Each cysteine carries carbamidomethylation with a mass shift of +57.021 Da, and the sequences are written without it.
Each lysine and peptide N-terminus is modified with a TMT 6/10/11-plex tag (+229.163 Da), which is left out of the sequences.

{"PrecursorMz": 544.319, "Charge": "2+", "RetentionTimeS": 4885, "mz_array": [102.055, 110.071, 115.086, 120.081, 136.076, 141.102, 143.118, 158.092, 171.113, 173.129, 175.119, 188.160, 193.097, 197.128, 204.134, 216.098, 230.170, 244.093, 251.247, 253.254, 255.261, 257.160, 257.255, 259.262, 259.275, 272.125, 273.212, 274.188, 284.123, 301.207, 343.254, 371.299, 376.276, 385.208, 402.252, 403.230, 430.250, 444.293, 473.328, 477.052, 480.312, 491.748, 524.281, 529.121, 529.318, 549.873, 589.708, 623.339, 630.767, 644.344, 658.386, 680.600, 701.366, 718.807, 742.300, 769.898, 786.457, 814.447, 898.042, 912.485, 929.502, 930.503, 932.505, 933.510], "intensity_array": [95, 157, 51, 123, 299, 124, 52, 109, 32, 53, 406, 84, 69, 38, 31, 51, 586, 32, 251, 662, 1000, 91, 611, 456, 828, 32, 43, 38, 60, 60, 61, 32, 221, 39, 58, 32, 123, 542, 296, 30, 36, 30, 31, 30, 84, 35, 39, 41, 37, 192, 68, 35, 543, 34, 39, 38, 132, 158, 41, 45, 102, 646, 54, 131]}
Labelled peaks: 230.170 [intact tag] | 701.366 [b5] | 444.293 [y4] | 175.119 [y1] | 644.344 [b4] | 814.447 [b6] | 786.457 [a6] | 430.250 [b2] | 158.092 [y1-17] | 102.055 [immonium E] | 257.160 [y2-17] | 529.318 [b3] | 658.386 [y6] | 301.207 [b1] | 402.252 [a2] | 273.212 [a1] | 385.208 [int VDGL] | 274.188 [y2] | 272.125 [int VDG]
Suggested sequence: AEVDGLVR [confident, 99%]
Elemental formula: C44[13C]4H83N12[15N]O15
Share of listed intensity explained: 32%
Bonds covered: 7 of 7
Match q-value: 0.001
Protein: Putative C1q domain containing protein MgC1q64 (MgC1q64, F0V4A1)
Observed mass: 1086.623 Da
Residues whose order the peaks leave open: none

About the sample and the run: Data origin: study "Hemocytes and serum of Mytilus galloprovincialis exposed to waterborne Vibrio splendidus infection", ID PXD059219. In terms of species, the sample is from Mytilus galloprovincialis. Experimental condition: run type: fraction series; material: hemocytes; tmt mix: 5 control and 5 Vibrio splendidus infected pools; fraction: high pH fraction 3. Cleavage enzyme: trypsin. MS instrument: LTQ Orbitrap Elite.